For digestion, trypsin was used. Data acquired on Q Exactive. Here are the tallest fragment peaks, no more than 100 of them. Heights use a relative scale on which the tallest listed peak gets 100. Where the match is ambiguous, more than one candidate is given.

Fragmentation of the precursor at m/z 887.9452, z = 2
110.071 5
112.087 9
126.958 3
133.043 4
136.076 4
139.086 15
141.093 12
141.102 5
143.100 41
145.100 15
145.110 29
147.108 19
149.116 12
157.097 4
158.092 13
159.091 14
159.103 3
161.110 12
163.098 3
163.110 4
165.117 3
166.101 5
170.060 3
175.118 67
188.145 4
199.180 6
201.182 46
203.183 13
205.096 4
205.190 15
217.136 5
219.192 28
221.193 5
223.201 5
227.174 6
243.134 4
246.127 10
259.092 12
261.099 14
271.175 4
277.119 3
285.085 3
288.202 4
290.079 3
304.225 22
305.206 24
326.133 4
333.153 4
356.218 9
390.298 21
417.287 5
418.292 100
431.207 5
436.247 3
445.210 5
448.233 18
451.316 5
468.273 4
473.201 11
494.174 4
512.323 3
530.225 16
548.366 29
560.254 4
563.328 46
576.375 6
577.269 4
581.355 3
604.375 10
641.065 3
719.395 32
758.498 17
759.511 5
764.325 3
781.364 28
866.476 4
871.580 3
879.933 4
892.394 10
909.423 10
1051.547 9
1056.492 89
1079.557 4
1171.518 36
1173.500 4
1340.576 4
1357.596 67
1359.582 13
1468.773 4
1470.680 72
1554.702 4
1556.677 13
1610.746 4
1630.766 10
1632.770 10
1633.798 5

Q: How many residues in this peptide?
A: The peptide is 11 residues long.

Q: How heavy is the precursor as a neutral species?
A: 1773.876 Da, calculated as (m/z − 1.00728) × 2.

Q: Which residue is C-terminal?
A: R, arginine.

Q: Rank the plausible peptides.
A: [iTRAQ8plex]-LWDFQGFEC[Carbamidomethyl]IR (very strong)

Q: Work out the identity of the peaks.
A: 112.087 [imm. R-NH3] | 133.043 [imm. C(cam)] | 158.092 [y1-NH3] | 159.091 [imm. W] | 175.118 [y1] | 205.096 [int GF] | 271.175 [y2-NH3] | 277.119 [int FE] | 288.202 [y2] | 290.079 [int EC[Carbamidomethyl]] | 333.153 [int FQG] | 390.298 [a1] | 418.292 [b1] | 431.207 [y3-NH3] | 448.233 [y3] | 560.254 [y4-NH3] | 576.375 [a2] | 604.375 [b2] | 719.395 [b3] | 781.364 [y6] | 866.476 [b4] | 892.394 [y7-NH3] | 909.423 [y7] | 1051.547 [b6] | 1056.492 [y8] | 1171.518 [y9] | 1340.576 [y10-NH3] | 1357.596 [y10]

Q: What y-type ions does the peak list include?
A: y1, y2, y3, y6, y7, y8, y9 and y10.

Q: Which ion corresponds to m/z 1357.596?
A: m/z 1357.596 is assigned as y10, that is, the last 10 residues (WDFQGFECIR), charge 1+.

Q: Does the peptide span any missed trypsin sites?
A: No.